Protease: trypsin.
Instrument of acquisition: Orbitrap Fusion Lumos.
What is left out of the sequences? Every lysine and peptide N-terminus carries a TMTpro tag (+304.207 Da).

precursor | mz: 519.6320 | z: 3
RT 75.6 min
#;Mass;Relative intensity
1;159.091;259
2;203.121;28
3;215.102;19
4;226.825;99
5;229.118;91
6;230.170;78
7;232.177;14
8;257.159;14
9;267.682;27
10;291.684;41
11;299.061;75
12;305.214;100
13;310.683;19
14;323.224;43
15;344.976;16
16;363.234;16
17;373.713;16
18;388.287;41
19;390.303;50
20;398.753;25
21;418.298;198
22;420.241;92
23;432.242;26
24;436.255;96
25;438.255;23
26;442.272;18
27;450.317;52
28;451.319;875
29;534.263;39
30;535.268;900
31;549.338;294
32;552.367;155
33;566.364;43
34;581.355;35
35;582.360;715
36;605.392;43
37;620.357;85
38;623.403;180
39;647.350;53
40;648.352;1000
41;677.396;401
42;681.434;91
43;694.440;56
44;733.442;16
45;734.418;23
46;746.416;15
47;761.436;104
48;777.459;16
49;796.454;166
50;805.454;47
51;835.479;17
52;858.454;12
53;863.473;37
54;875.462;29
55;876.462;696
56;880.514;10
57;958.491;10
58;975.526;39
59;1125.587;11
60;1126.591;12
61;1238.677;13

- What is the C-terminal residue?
  K, lysine.

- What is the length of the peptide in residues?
  8 amino acid residues.

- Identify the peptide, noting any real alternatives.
  DDIIDVMK
ID confidence: 99%

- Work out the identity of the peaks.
  648.352 [b3]; 535.268 [b2]; 451.319 [y1]; 582.360 [y2]; 876.462 [b5]; 796.454 [y4]; 761.436 [b4]; 305.214 [intact tag]; 420.241 [b1]; 229.118 [int(DI)]; 681.434 [y3]; 620.357 [a3]; 291.684 [y2 2+]; 975.526 [b6]; 215.102 [int(DV)]; 733.442 [a4]; 858.454 [b5-H2O]

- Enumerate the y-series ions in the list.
  y1, y2, y3 and y4.

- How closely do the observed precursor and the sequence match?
  From the calculated m/z, 519.6332, an error of -2.2 ppm follows.

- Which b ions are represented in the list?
  b1, b2, b3, b4, b5 and b6.

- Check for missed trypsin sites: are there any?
  No missed cleavages.